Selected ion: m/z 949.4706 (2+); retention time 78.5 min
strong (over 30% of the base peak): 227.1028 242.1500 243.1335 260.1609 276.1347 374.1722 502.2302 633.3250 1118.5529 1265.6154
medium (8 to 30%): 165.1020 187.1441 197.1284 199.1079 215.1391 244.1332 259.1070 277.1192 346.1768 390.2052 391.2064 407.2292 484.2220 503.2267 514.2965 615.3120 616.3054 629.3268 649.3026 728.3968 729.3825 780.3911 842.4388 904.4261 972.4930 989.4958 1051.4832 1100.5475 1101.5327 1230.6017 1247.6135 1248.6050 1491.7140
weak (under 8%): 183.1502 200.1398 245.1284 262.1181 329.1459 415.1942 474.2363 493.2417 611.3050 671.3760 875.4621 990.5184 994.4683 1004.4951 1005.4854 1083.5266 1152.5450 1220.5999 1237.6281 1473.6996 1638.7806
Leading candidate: LTGK[GG]DVNFEFPEFQL (very strong)
Molecular formula: C88H128N20O27 | Mass error: +0.5 ppm
Assigned peaks:
* 260.16 = y2 +QL
* 407.23 = y3 +F
* 633.33 = y5 +PE
* 780.39 = y6 +F
* 215.14 = b2 +LT
* 514.30 = b4 +GK[GG]
* 629.33 = b5 +D
* 728.40 = b6 +V
* 842.44 = b7 +N
* 1118.55 = b9 +FE
* 1265.62 = b10 +F
* 1491.71 = b12 +PE
* 1638.78 = b13 +F
* 242.15 = y2-H2O
* 243.13 = y2-NH3
* 390.21 = y3-NH3
* 615.31 = y5-H2O
* 1152.55 = y9-H2O
* 197.13 = b2-H2O
* 1100.55 = b9-H2O
* 1101.53 = b9-NH3
* 1247.61 = b10-H2O
* 1473.70 = b12-H2O
* 187.14 = a2
* 1237.63 = a10
* 199.11 = internal-PE-CO
* 227.10 = internal-PE
* 245.13 = internal-FP
* 259.11 = internal-FE-H2O
* 262.12 = internal-NF
* 276.13 = internal-FQ
* 277.12 = internal-FE
* 329.15 = internal-DVN
* 374.17 = internal-EFP
* 415.19 = internal-GK[GG]D
* 502.23 = internal-PEFQ

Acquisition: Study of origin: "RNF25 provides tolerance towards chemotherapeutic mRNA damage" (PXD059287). The sample was sourced from Homo sapiens. The sample: strain: HAP1; material: cells; dose: 5 µM; time: 4 hours; extract: diGly (ubiquitin remnant) peptide enrichment. The digest was prepared with trypsin. MS2 spectra: HCD, acquired on Q Exactive Plus.